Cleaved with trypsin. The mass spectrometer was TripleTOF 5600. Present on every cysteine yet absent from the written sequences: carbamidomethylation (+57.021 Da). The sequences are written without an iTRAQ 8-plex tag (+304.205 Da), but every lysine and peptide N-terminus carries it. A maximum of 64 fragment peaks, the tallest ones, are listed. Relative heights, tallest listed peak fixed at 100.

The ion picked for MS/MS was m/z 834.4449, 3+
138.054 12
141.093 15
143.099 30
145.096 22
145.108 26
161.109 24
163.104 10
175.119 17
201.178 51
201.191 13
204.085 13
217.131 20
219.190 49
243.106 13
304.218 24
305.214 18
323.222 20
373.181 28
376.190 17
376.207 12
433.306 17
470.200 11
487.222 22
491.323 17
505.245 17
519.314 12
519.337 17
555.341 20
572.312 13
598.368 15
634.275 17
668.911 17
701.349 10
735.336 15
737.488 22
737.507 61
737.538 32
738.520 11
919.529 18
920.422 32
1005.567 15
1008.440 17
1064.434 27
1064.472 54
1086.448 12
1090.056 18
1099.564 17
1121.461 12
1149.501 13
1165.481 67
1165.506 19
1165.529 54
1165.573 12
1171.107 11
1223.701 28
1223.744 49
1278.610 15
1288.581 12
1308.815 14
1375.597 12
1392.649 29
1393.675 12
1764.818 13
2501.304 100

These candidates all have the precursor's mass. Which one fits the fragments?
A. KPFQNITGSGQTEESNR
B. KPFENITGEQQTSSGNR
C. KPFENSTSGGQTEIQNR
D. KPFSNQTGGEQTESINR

KPFQNITGSGQTEESNR, labeled A. Matched b and y ions: 16 for A, 4 for B, 4 for C and 4 for D.

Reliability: almost certain
Interpreted peaks: 175.119 = y1+, 305.214 = tag ion, 376.190 = y3+, 487.222 = y4-H2O+, 491.323 = b3++, 505.245 = y4+, 555.341 = b4++, 634.275 = y5+, 668.911 = b6++, 735.336 = y6+, 737.507 = b1+, 920.422 = y8+, 1064.472 = y10+, 1165.506 = y11+, 1223.744 = b5+, 1278.610 = y12+, 1375.597 = y13-NH3+, 1392.649 = y13+, 1764.818 = y16+